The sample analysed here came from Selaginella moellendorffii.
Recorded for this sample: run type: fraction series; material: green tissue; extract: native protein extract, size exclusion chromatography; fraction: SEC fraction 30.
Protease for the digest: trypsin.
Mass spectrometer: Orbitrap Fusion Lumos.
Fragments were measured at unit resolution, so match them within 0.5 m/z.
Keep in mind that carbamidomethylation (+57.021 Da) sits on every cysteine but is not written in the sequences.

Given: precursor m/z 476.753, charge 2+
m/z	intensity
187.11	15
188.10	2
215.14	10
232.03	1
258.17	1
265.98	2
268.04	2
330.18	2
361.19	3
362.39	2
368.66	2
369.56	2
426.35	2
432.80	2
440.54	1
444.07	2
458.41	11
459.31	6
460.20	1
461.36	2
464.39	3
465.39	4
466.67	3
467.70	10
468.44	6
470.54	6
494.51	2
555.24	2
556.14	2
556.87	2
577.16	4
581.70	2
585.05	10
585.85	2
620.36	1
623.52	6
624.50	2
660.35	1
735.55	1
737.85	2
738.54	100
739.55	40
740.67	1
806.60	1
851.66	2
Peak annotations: {"187.11": "a2+", "215.14": "b2+", "467.70": "precursor-H2O++", "623.52": "y5+", "624.50": "y5+ 13C", "738.54": "y6+", "739.55": "y6+ 13C"}
Proposed peptide: TLDEYLAK, 99%
Modified residues: none; Chemical formula: C43H69N9O15; Explained intensity: 65%; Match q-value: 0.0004; Protein's organism: Selaginella moellendorffii; Residues the ladder does not order: T1-L2, E4-K8